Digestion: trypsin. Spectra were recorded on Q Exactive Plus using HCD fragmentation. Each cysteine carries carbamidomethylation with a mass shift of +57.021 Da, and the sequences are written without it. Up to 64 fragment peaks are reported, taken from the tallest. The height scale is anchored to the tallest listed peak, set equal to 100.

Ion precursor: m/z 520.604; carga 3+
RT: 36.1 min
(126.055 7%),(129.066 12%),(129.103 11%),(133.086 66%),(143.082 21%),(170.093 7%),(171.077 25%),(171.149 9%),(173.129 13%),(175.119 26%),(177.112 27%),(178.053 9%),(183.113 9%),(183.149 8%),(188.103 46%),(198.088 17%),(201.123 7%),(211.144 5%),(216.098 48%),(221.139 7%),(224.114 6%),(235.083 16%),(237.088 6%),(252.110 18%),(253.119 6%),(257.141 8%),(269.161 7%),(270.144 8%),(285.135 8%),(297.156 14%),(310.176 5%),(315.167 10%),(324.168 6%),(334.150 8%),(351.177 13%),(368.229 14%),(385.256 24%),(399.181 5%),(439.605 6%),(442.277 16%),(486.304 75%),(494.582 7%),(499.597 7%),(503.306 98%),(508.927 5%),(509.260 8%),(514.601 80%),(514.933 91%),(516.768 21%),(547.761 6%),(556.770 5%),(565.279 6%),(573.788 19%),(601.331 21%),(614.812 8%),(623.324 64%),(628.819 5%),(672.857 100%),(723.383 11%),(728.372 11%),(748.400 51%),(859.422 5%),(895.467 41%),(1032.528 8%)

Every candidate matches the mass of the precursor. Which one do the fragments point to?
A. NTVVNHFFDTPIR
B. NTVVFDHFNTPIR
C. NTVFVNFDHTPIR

It's A: NTVVNHFFDTPIR. Count the b and y ions that match: 14 for A, 9 for B and 8 for C.

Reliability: near certain
Peak annotations:
y_11++ 672.857
p-NH3+++ 514.933
p-H2O+++ 514.601
y_4 486.304
y_10++ 623.324
y_6 748.400
b_2 216.098
a_2 188.103
y_7 895.467
y_1 175.119
y_3 385.256
y_5 601.331
y_8++ 516.768
y_9++ 573.788
internal NH 252.110
b_2-H2O 198.088
b_3-H2O 297.156
y_3-NH3 368.229
internal TV-CO 173.129
internal VNH 351.177
y_12++ 723.383
b_3 315.167
internal TV-H2O 183.113
y_8 1032.528
y_10-NH3++ 614.812
internal PI-CO 183.149
internal HF 285.135
internal HF-CO 257.141
internal TV 201.123
b_6-H2O++ 324.168
internal NH-CO 224.114
y_9-NH3++ 565.279
internal PI 211.144
internal NHF 399.181